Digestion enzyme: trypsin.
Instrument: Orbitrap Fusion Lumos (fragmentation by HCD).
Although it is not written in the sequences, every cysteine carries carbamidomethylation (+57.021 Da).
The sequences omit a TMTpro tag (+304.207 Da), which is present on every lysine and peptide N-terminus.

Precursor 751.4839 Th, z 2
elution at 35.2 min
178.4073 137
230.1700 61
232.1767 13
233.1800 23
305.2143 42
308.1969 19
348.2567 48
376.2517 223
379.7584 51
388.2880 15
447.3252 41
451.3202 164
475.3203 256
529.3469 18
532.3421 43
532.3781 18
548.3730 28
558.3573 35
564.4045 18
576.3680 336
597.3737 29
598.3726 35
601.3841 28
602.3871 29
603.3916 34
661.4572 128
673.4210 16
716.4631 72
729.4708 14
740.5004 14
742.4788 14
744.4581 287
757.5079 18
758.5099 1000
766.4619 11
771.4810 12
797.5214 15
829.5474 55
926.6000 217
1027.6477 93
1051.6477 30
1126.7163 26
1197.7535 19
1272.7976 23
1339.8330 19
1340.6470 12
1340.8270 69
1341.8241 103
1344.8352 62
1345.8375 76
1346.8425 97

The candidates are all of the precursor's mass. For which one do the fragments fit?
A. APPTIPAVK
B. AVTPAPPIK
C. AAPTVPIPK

B = AVTPAPPIK.

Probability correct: 99%
Fragment assignments:
ion	m/z
y1+	451.3202
y2+	564.4045
y3+	661.4572
y4+	758.5099
y4++	379.7584
y5+	829.5474
y6+	926.6000
y7+	1027.6477
y8+	1126.7163
b1+	376.2517
b2+	475.3203
b3+	576.3680
b4+	673.4210
b5+	744.4581
b8+	1051.6477
y4-H2O+	740.5004
b3-H2O+	558.3573
a1+	348.2567
a2+	447.3252
a3+	548.3730
a5+	716.4631
precursor-H2O++	742.4788
internal-PPI	308.1969
tag ion	305.2143